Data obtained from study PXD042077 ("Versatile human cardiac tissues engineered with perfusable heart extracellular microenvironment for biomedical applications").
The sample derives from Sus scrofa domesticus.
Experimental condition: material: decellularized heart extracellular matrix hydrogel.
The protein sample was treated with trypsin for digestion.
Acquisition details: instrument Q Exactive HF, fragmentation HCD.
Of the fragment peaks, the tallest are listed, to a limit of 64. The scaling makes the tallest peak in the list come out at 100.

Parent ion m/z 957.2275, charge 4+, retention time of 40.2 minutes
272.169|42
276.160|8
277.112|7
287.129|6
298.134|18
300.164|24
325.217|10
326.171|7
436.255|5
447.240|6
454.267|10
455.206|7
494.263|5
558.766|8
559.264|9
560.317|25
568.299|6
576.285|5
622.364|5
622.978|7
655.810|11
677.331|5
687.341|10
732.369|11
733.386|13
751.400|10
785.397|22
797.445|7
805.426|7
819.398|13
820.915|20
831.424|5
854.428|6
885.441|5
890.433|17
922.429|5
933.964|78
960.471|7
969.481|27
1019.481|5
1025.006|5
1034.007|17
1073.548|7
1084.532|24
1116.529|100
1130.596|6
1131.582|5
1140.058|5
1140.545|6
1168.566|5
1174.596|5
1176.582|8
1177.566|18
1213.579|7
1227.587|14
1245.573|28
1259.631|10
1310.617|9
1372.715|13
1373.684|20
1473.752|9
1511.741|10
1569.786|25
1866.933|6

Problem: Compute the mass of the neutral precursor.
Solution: The calculation (m/z − 1.00728) × 4 returns 3824.881 Da.

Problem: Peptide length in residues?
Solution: Peptide length = 35 residues.

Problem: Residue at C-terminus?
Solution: R = arginine.

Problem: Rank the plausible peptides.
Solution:
  WLFETKPLDELTGQTEAPEAPVKEPEASGDVQGTR (99%)

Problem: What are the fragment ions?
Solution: 326.171 int(PLD) | 447.240 b(3) | 454.267 int(KPLD) | 494.263 int(PEAPV) | 558.766 y(11)++ | 559.264 y(11)++ M+1 | 560.317 y(5) | 568.299 int(PLDEL) | 576.285 b(4) | 622.978 y(18)+++ | 677.331 b(5) | 687.341 y(13)++ | 732.369 y(7) | 785.397 y(15)++ | 805.426 b(6) | 819.398 y(8) | 820.915 y(16)++ | 885.441 y(17)++ | 890.433 y(9) | 933.964 y(18)++ | 960.471 y(19)-H2O++ | 969.481 y(19)++ | 1019.481 y(10) | 1025.006 y(20)-H2O++ | 1034.007 y(20)++ | 1084.532 y(21)++ | 1116.529 y(11) | 1130.596 b(9) | 1140.058 y(22)-NH3++ | 1168.566 b(21)-H2O++ | 1227.587 y(24)++ | 1245.573 y(12) | 1259.631 b(10) | 1372.715 b(11) | 1373.684 y(13) | 1473.752 b(12) | 1569.786 y(15) | 1866.933 y(18)

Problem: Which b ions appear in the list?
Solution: b3, b4, b5, b6, b9, b10, b11 and b12.

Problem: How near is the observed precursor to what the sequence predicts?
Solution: With a calculated m/z of 957.2259, the error comes to +1.7 ppm.

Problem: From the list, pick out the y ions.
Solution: y5, y7, y8, y9, y10, y11, y12, y13, y15, y16, y17, y18, y19, y20, y21 and y24.

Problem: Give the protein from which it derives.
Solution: Xin actin binding repeat containing 1 (XIRP1, A0A8D1GT57), residues 180 to 214 (shared; other genes: 1).